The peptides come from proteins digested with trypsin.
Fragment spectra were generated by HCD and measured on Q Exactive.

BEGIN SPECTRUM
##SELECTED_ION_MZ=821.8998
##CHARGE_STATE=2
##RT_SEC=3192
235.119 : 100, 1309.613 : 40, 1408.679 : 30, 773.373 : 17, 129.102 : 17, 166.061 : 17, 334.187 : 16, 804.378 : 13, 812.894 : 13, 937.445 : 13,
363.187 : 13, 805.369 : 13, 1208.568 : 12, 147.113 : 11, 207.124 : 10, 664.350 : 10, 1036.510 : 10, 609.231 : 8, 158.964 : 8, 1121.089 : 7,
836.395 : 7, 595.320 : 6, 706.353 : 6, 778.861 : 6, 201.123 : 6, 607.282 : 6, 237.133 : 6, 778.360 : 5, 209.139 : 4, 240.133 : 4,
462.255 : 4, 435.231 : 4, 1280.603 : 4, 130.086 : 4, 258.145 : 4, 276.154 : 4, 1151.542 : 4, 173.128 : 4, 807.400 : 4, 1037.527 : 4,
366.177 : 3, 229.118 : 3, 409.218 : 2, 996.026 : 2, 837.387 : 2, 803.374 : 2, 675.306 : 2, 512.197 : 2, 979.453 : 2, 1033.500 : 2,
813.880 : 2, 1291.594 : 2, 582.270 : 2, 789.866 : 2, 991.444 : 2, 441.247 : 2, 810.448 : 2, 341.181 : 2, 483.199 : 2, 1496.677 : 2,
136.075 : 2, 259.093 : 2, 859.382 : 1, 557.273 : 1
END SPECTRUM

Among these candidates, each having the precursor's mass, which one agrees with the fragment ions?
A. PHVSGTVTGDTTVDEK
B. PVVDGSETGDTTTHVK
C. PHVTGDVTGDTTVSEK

Answer: C (PHVTGDVTGDTTVSEK).

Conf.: 99%
Fragment annotation: y1 147.11 | y2 276.15 | y3 363.19 | y4 462.26 | y6 664.35 | y8 836.40 | y9 937.45 | y10 1036.51 | y11 1151.54 | y12 1208.57 | y13 1309.61 | y14 1408.68 | y15^2+ 773.37 | b2 235.12 | b3 334.19 | b4 435.23 | b6 607.28 | b7 706.35 | b8 807.40 | b10 979.45 | b13 1280.60 | b15 1496.68 | y1-H2O 129.10 | y1-NH3 130.09 | y2-H2O 258.15 | y13-H2O 1291.59 | b12-H2O^2+ 582.27 | a2 207.12 | prec-H2O^2+ 812.89 | internal VT-CO 173.13 | internal VT 201.12 | internal HV-CO 209.14 | internal HV 237.13